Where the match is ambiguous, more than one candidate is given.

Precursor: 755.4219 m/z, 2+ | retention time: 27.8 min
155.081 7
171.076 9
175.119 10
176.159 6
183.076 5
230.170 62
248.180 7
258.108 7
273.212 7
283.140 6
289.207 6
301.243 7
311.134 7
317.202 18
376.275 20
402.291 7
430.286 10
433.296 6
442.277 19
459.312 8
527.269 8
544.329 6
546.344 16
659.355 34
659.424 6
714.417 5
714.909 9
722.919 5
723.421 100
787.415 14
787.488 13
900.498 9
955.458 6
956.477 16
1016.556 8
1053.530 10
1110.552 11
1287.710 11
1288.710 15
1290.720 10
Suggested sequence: (+229.16)-SINDQLSM(+15.99)K(+229.16) [0.99]
Mods: a TMT 6/10/11-plex tag on the N-terminus, oxidation on M8 and a TMT 6/10/11-plex tag on K9 | Molecular formula: C58[13C]8H114N14[15N]2O21S | Monoisotopic mass: 1508.8274 Da | Mass error: +1.2 ppm | Explained intensity: 62% | Backbone bonds with an ion: 7 of 8 | From protein: Paramyosin (A0A286QYA2) | Measured neutral mass: 1508.829 Da | Specificity: one end was not made by the enzyme | Residues the ladder does not order: S7-M8
Fragment annotation:
155.081 7 ?
171.076 9 ?
175.119 10 ?
176.159 6 ?
183.076 5 ?
230.170 62 tag ion
248.180 7 ?
258.108 7 ?
273.212 7 ?
283.140 6 ?
289.207 6 a1
301.243 7 ?
311.134 7 ?
317.202 18 b1
376.275 20 y1
402.291 7 a2
430.286 10 b2
433.296 6 ?
442.277 19 ?
459.312 8 y2-64
527.269 8 ?
544.329 6 b3
546.344 16 y3-64
659.355 34 b4
659.424 6 y4-64
714.417 5 ?
714.909 9 ?
722.919 5 ?
723.421 100 y4
787.415 14 b5
787.488 13 y5-64
900.498 9 b6
955.458 6 ?
956.477 16 ?
1016.556 8 y7-64
1053.530 10 ?
1110.552 11 ?
1287.710 11 ?
1288.710 15 ?
1290.720 10 ?

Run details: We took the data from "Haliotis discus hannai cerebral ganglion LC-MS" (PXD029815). Sample source (organism): Haliotis discus hannai. Sample conditions: run type: fraction series; material: cerebral ganglion; time of day: 00:00 (group D) and 12:00 (group L) mixed in TMT set. Proteolysis was carried out with trypsin. Data were collected with HCD fragmentation on LTQ FT.